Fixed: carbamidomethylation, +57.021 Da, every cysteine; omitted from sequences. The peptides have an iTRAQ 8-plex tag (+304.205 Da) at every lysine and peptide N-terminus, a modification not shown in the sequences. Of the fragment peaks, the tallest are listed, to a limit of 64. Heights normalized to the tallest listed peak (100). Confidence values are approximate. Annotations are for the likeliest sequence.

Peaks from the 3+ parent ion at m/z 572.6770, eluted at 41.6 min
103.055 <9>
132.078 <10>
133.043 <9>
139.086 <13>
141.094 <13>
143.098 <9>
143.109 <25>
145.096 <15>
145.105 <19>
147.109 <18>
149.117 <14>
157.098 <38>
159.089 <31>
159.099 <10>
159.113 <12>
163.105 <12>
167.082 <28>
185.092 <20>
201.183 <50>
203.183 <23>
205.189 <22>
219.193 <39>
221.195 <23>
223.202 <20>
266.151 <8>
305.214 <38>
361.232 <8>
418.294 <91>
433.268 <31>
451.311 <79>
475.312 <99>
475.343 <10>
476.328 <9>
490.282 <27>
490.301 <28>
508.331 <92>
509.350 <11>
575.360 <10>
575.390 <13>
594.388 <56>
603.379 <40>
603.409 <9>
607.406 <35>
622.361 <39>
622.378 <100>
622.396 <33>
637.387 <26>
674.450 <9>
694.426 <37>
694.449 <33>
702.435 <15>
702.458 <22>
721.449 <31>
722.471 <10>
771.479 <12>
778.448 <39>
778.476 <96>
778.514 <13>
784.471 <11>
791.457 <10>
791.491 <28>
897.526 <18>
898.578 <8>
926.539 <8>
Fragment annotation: 167.082 = internal PS-H2O, 185.092 = internal PS, 418.294 = b1, 451.311 = y1, 475.312 = b2, 508.331 = y2, 594.388 = a3, 607.406 = y3, 622.378 = b3, 694.449 = y4, 721.449 = b4, 778.476 = b5, 791.491 = y5
Suggested sequence: IGFVGFPSVGK [firm]
Chemical formula: C68[13C]14H130N18[15N]2O19
Calculated mass: 1715.0232 Da
Precursor mass error: -8.1 ppm
Cleavages seen: 10 of 10
Precursor neutral mass: 1715.009 Da
Order not shown by the fragments: none

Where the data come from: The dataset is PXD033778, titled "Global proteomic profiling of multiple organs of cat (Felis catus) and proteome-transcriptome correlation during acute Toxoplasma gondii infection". Sampled organism(s): Felis catus. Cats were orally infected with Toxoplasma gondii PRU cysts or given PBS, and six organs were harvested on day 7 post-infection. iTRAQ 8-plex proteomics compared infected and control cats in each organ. Sample details: time: 7 days post-infection. The digesting enzyme was trypsin. The spectra were recorded on TripleTOF 5600.